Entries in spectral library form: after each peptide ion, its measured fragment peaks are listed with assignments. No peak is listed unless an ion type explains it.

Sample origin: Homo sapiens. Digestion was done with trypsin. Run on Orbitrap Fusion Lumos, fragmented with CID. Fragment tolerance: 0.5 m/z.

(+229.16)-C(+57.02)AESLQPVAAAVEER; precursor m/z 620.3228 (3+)
(433.2,12) (y3), (471.3,100) (y9++), (508.4,6) (b7++), (532.3,15) (y4), (535.4,11) (y10++), (557.8,18) (b8++), (590.3,14) (b3), (593.4,22) (b9++)
(603.5,22) (y5), (614.4,14) (precursor-H2O+++), (629.0,13) (b10++), (659.4,22) (b4-H2O), (664.4,24) (b11++), (674.4,20) (y6), (677.6,35) (b4), (714.0,17) (b12++)
(745.5,20) (y7), (746.4,5) (y7 M+1), (790.5,13) (b5), (918.5,59) (b6), (919.4,8) (b6 M+1), (941.6,78) (y9), (942.6,12) (y9 M+1)
Confidence: firm

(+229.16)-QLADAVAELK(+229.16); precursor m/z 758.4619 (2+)
(330.2,8) (a1), (358.2,30) (b1), (376.3,26) (y1), (377.3,4) (y1 M+1), (443.4,6) (a2), (471.4,27) (b2), (489.4,35) (y2), (523.4,5) (y8++)
(542.4,21) (b3), (618.5,20) (y3), (657.4,100) (b4), (658.5,3) (b4 M+1), (689.6,46) (y4), (728.5,30) (b5), (749.7,22) (precursor-H2O++), (788.6,20) (y5)
(827.6,34) (b6), (859.6,93) (y6), (860.6,4) (y6 M+1), (898.6,19) (b7), (974.6,29) (y7), (1027.7,35) (b8), (1045.7,34) (y8), (1140.7,20) (b9)
(1158.8,42) (y9), (1159.8,2) (y9 M+1)
Confidence: firm

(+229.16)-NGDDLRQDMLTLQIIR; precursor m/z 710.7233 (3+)
(516.3,10) (b3), (517.3,4) (b3 M+1), (572.6,23) (b8++), (631.3,100) (b4), (632.3,36) (b4 M+1), (744.5,7) (b5), (745.5,3) (b5 M+1), (750.4,37) (y12++)
(808.2,13) (y13++), (978.9,7) (b15++), (987.7,20) (y8), (988.7,16) (y8 M+1)
Confidence: firm

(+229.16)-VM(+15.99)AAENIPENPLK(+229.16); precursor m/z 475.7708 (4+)
(293.8,23) (y3++), (309.8,25) (b4++), (374.3,11) (b5++), (376.3,47) (y1), (377.3,5) (y1 M+1), (431.4,11) (b6++), (463.9,100) (y6++), (487.9,54) (b7++)
(489.4,3) (y2), (520.5,7) (y7++), (547.5,22) (b3), (577.5,18) (y8++), (586.4,8) (y3), (618.4,9) (b4), (642.0,25) (y9++), (658.0,12) (b10++)
(747.5,5) (b5), (861.4,9) (b6), (862.4,3) (b6 M+1), (974.6,12) (b7), (975.6,4) (b7 M+1)
Confidence: firm